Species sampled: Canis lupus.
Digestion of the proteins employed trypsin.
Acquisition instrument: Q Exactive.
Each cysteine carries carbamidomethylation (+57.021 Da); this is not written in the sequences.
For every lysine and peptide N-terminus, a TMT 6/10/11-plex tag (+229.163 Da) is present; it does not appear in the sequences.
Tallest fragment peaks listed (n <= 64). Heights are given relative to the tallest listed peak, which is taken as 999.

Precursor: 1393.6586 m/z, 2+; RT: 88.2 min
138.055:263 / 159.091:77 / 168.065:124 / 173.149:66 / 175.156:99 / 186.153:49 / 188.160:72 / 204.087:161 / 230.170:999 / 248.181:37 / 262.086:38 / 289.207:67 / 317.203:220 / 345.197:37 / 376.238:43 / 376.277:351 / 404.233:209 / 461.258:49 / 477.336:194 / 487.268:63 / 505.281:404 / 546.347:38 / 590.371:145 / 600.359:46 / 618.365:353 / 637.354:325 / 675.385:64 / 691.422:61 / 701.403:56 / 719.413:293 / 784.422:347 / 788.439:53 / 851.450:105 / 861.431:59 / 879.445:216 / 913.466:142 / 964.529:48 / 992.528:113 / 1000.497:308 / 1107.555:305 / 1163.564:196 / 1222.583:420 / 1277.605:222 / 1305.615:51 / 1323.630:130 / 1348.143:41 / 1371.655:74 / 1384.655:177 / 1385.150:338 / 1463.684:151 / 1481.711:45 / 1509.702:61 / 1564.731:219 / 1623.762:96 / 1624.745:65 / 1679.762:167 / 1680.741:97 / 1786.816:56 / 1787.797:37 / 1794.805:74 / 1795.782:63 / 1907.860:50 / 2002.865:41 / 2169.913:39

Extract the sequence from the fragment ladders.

The 2+ precursor ion, m/z 1393.6586, has neutral mass 2785.303 Da.

y series (read from the C-terminus; start 19.018, water plus a proton):
y1 376.277: +357.259 = K(+229.16)
y3 637.354: +261.077 = possibly C(+57.02) + T, or M(+15.99) + N (order not shown)
y4 784.422: +147.068 = F
y5 913.466: +129.044 = E
y6 1000.497: +87.031 = S
y7 1163.564: +163.067 = Y
y8 1277.605: +114.041 = N
y9 1463.684: +186.079 = W
y10 1564.731: +101.047 = T
y11 1679.762: +115.031 = D
y13 1907.860: +228.098 = possibly D + L/I, or E + V, or M + P, or N + N (order not shown)
Gap between the last y ion and the whole peptide (MH+): 878.45 = residues left unassigned

Reading the b ions from the N-terminus, with a proton (1.007) as the start:
b1 317.203: +316.196 = S with the terminal +229.16
b2 404.233: +87.030 = S
b3 505.281: +101.048 = T
b4 618.365: +113.084 = L/I
b5 719.413: +101.048 = T
b6 879.445: +160.032 = C(+57.02)
b7 992.528: +113.083 = L/I
b8 1107.555: +115.027 = D
b9 1222.583: +115.028 = D
b10 1323.630: +101.047 = T
b11 1509.702: +186.072 = W
b12 1623.762: +114.060 = N
b13 1786.816: +163.054 = Y

Putting the steps together: SSTLTCLDDTWNYSEF(261.077 Da)K. This is not a full sequence. L = Leu or Ile.

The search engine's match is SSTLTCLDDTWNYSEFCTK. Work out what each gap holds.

Gap 261.077 -> C[Carbamidomethyl]T (261.078)
The whole peptide comes to 2785.298 Da, against 2785.303 measured.

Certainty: confident
Assigned peaks:
159.091: immonium W
230.170: whole tag
262.086: internal-TC
289.207: a1
317.203: b1
376.238: a2
376.277: y1
404.233: b2
487.268: b3-18
505.281: b3
590.371: a4
600.359: b4-18
618.365: b4
637.354: y3
691.422: a5
701.403: b5-18
719.413: b5
784.422: y4
851.450: a6
861.431: b6-18
879.445: b6
913.466: y5
964.529: a7
992.528: b7
1000.497: y6
1107.555: b8
1163.564: y7
1222.583: b9
1277.605: y8
1305.615: b10-18
1323.630: b10
1384.655: precursor-18^2
1385.150: precursor-17^2
1463.684: y9
1481.711: a11
1509.702: b11
1564.731: y10
1623.762: b12
1679.762: y11
1786.816: b13
1907.860: y13